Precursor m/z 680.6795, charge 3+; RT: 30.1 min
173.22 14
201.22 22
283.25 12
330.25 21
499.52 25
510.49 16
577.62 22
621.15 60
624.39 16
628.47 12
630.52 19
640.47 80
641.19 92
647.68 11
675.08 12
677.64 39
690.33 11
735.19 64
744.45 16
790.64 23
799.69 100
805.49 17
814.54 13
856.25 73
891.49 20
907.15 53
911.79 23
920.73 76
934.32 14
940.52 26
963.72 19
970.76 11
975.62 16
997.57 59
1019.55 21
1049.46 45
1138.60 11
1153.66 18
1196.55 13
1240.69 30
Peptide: AEELEDISGVGPSKAD[Carbamidomethyl]PLR - 65%
Assigned peaks:
a2	173.22
b2	201.22
b3	330.25
y9++	499.52
y11++	577.62
y12++	621.15
y5	628.47
precursor-H2O+++	675.08
y13++	677.64
y14++	735.19
y15-H2O++	790.64
y15++	799.69
y16++	856.25
y17++	920.73
y8	940.52
y9	997.57
y11	1153.66
y12	1240.69

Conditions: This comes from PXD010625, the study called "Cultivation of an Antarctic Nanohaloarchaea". Recorded for this sample: run type: fraction series; organism: Candidatus Nanohaloarchaeum antarcticus with Halorubrum lacusprofundi (enrichment co-culture); material: cells (whole cell protein extract); extract: SDS-PAGE gel slice, in-gel trypsin digest; fraction: gel slice below 52 kDa. The peptides come from proteins digested with trypsin. The spectra were recorded on Orbitrap Fusion Lumos. Fragment masses are of low resolution, good to about 0.5 m/z.